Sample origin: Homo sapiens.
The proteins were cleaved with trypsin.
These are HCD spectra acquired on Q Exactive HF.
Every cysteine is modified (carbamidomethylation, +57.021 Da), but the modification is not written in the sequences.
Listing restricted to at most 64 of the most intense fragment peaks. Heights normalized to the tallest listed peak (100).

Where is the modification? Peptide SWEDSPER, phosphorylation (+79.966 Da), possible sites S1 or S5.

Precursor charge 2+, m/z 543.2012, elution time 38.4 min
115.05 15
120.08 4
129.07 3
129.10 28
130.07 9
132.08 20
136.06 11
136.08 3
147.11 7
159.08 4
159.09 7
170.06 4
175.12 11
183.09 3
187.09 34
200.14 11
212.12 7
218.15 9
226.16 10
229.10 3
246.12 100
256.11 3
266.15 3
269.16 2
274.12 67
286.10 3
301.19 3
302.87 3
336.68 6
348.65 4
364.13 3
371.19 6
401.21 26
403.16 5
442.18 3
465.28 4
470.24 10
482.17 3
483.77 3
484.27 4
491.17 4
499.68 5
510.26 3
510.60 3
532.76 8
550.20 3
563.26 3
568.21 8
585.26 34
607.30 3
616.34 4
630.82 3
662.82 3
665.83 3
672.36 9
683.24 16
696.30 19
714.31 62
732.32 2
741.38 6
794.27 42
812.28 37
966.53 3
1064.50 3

Agreement with b2 at 274.12, y5 at 683.24 and y6 at 812.28 is found for S5 but not for S1. With the modification at S5, the peptide reads SWEDS[Phospho]PER.

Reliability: 0.99
Matched peaks:
159.09	imm(W)
175.12	y1
246.12	a2
256.11	b2-H2O
274.12	b2
401.21	y3
403.16	b3
470.24	y4-H3PO4
491.17	y7-NH3++
499.68	y7++
550.20	y4-H2O
568.21	y4
585.26	y5-H3PO4
683.24	y5
714.31	y6-H3PO4
794.27	y6-H2O
812.28	y6